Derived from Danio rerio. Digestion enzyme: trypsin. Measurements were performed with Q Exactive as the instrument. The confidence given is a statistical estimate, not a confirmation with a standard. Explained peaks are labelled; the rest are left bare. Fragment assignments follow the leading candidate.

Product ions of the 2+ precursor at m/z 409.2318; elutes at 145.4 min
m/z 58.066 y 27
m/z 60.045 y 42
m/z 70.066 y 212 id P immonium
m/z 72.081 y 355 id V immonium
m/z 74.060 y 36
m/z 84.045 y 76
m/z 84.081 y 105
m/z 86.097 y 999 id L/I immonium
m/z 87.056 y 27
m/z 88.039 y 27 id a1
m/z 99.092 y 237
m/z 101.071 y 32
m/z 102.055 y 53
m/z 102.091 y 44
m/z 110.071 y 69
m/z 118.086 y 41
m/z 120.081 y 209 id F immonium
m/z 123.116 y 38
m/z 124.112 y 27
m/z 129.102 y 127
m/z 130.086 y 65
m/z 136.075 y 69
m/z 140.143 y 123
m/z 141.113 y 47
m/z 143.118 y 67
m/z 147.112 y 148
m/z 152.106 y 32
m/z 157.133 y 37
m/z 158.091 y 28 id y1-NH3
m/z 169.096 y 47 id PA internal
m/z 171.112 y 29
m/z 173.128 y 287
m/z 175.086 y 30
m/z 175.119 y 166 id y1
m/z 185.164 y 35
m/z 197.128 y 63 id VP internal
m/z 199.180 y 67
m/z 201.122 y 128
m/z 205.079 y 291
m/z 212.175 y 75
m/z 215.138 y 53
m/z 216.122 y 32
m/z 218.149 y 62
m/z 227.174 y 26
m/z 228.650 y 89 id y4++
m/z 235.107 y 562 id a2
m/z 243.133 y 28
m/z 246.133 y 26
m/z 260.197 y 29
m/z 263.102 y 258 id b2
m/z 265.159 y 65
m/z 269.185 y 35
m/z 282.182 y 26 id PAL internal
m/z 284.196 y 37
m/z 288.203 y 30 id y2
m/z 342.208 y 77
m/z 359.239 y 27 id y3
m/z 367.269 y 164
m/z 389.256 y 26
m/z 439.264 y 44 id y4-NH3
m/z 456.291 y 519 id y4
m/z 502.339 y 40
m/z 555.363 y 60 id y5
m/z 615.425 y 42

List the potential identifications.
1. DFVPALR - 99%

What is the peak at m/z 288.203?
Peak m/z 288.203 -> y2: the last 2 residues (LR), charge 1+.